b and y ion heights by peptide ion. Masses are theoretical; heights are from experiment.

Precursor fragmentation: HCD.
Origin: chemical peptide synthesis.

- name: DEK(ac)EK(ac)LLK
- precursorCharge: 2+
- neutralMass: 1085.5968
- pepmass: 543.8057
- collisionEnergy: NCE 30
# mass|rel_int|annotation
147.113|13|y1
245.077|24|b2
415.182|77|b3
421.771|35|y6²⁺
486.292|2|y7²⁺
672.429|100|y5
842.535|59|y6

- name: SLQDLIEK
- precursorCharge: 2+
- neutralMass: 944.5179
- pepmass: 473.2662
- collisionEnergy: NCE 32
# mass|rel_int|annotation
147.113|19|y1
201.123|36|b2
276.155|36|y2
329.182|5|b3
373.208|2|y6²⁺
389.239|27|y3
429.750|2|y7²⁺
444.209|4|b4
502.324|24|y4
617.350|50|y5
745.409|100|y6
858.493|4|y7

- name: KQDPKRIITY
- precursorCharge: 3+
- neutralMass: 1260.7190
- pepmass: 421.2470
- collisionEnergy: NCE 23
# mass|rel_int|annotation
182.081|5|y1
283.129|3|y2
372.188|34|b3
445.777|100|y7²⁺
490.306|2|b8²⁺
540.830|4|b9²⁺
567.319|1|y9²⁺

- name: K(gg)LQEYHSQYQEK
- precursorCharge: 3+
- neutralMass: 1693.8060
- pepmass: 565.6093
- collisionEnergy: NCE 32
# mass|rel_int|annotation
147.113|33|y1
276.155|20|y2
356.229|10|b2
404.214|6|y3
460.217|24|y7²⁺
484.288|9|b3
541.749|31|y8²⁺
567.277|20|y4
606.270|17|y9²⁺
613.330|10|b4
646.307|7|b9²⁺
670.299|68|y10²⁺
695.336|14|y5
726.841|60|y11²⁺
776.394|10|b5
782.368|100|y6
919.427|31|y7
1082.490|17|y8
1211.533|13|y9

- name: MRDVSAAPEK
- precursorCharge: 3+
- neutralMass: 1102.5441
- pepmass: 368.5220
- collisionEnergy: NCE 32
# mass|rel_int|annotation
147.113|24|y1
187.108|19|y3²⁺
202.092|4|b3²⁺
222.626|2|y4²⁺
258.145|25|y5²⁺
276.155|20|y2
288.149|6|b2
295.142|3|b5²⁺
373.208|100|y3
403.176|58|b3
444.245|27|y4
502.244|22|b4
515.282|12|y5
589.276|21|b5
602.314|8|y6
660.313|29|b6
731.350|1|b7

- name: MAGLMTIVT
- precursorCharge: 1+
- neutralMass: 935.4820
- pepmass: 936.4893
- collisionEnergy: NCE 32
# mass|rel_int|annotation
203.085|25|b2
219.134|14|y2
260.106|96|b3
373.190|100|b4
504.231|20|b5
605.279|30|b6
718.363|9|b7
817.431|2|b8

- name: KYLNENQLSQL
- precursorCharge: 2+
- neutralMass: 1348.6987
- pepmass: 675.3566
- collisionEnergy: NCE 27
# mass|rel_int|annotation
132.102|9|y1
260.160|38|y2
292.166|6|b2
347.193|31|y3
381.693|11|b6²⁺
405.250|19|b3
445.722|39|b7²⁺
460.277|4|y4
502.264|20|b8²⁺
519.293|5|b4
545.780|20|b9²⁺
588.335|2|y5
609.809|6|b10²⁺
648.335|16|b5
702.378|2|y6
762.378|19|b6
890.437|84|b7
945.464|5|y8
1003.521|100|b8
1090.553|61|b9
1218.611|13|b10

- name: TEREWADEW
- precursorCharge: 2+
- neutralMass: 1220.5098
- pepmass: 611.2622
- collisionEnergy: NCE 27
# mass|rel_int|annotation
205.097|57|y1
231.098|4|b2
334.140|4|y2
387.199|5|b3
444.696|9|b7²⁺
449.167|2|y3
509.217|5|b8²⁺
516.241|6|b4
520.204|2|y4
702.321|18|b5
773.358|29|b6
888.385|57|b7
991.427|5|y7
1017.427|100|b8

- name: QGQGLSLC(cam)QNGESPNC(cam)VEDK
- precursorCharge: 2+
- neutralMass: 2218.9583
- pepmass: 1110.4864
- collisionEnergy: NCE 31
# mass|rel_int|annotation
147.113|13|y1
186.087|14|b2
262.140|29|y2
314.146|21|b3
371.167|8|b4
391.182|26|y3
490.251|21|y4
650.281|27|y5
764.324|11|y6
861.377|100|y7
948.409|64|y8
1077.452|12|y9
1134.473|41|y10
1248.516|27|y11
1376.575|13|y12
1536.605|35|y13
1649.689|11|y14
1736.721|16|y15

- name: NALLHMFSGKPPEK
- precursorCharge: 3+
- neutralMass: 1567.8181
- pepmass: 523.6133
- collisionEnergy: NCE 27
# mass|rel_int|annotation
147.113|9|y1
186.087|33|b2
235.634|5|y4²⁺
299.171|22|b3
371.708|4|y7²⁺
373.208|4|y3
412.255|1|b4
445.243|3|y8²⁺
470.261|41|y4
510.763|8|y9²⁺
549.314|4|b5
579.292|58|y10²⁺
598.356|2|y5
635.834|61|y11²⁺
655.377|8|y6
680.355|4|b6
692.376|100|y12²⁺
711.864|8|b13²⁺
727.895|34|y13²⁺
742.409|18|y7
827.423|2|b7
889.478|18|y8
1020.518|15|y9
1099.572|1|b10

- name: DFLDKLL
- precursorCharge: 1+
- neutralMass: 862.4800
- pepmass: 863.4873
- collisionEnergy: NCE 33
# mass|rel_int|annotation
263.103|100|b2
373.281|23|y3
376.187|26|b3
488.308|7|y4
491.214|37|b4
601.392|6|y5
619.309|9|b5
732.393|77|b6

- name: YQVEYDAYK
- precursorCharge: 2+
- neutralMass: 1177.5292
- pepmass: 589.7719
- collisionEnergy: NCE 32
# mass|rel_int|annotation
147.113|13|y1
292.129|78|b2
310.176|24|y2
381.213|27|y3
391.198|6|b3
496.240|16|y4
520.240|1|b4
659.304|29|y5
788.346|40|y6
887.415|100|y7
1015.473|7|y8

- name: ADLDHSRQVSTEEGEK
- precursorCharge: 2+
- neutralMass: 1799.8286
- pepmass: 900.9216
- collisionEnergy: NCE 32
# mass|rel_int|annotation
147.113|17|y1
276.155|4|y2
333.177|48|y3
462.219|30|y4
591.262|13|y5
670.315|13|b12²⁺
692.310|9|y6
693.834|100|y12²⁺
734.837|26|b13²⁺
751.348|9|y13²⁺
763.348|26|b14²⁺
779.342|26|y7
807.890|91|y14²⁺
827.869|39|b15²⁺
923.433|9|b8
1022.501|22|b9
1109.533|9|b10
1339.624|17|b12
1468.666|22|b13
1654.730|9|b15

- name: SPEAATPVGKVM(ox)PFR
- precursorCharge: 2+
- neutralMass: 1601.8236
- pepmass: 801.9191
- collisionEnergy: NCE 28
# mass|rel_int|annotation
175.119|14|y1
185.092|5|b2
314.135|21|b3
385.172|28|b4
419.240|11|y3
456.209|33|b5
523.794|19|y9²⁺
557.257|40|b6
574.318|12|y10²⁺
645.355|16|y12²⁺
665.344|5|y5
709.877|11|y13²⁺
758.403|20|y14²⁺
850.460|14|y7
1046.582|100|y9
1147.629|25|y10
1218.666|16|y11